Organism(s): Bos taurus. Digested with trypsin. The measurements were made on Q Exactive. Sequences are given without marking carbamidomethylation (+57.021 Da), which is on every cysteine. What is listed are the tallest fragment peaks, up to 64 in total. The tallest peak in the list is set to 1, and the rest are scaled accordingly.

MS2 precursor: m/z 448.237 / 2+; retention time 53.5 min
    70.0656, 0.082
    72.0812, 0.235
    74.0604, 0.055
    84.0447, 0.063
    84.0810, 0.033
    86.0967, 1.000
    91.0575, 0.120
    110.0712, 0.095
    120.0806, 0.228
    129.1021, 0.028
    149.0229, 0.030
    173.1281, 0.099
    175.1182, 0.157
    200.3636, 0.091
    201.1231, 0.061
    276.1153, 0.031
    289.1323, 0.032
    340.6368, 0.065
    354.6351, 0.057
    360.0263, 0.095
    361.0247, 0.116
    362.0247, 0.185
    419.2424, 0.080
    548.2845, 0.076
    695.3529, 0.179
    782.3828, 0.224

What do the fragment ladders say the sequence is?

The precursor ion (m/z 448.237, charge 2+) has a neutral mass of 894.459 Da.

y ladder, starting at 19.018 for water plus a proton, read from the C-terminus:
y1 175.1182: +156.1004 = R
y3 419.2424: +244.1242 = a gap, perhaps F + P, or L/I + M
y4 548.2845: +129.0421 = E
y5 695.3529: +147.0684 = F
y6 782.3828: +87.0299 = S
Taking the last y ion from MH+ leaves 113.08 = L/I

From these steps alone: LSFE(244.1242 Da)R. Each L may be isoleucine.

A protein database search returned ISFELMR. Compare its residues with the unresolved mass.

- LM: calculated 244.125, observed 244.1242
Calculated mass 894.463 Da; observed 894.459 Da.

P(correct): 0.99
Assigned peaks:
immonium E-H2O	84.0447
immonium L/I	86.0967
immonium F	120.0806
a2	173.1281
y1	175.1182
b2	201.1231
y2-NH3	289.1323
y3	419.2424
y4	548.2845
y5	695.3529
y6	782.3828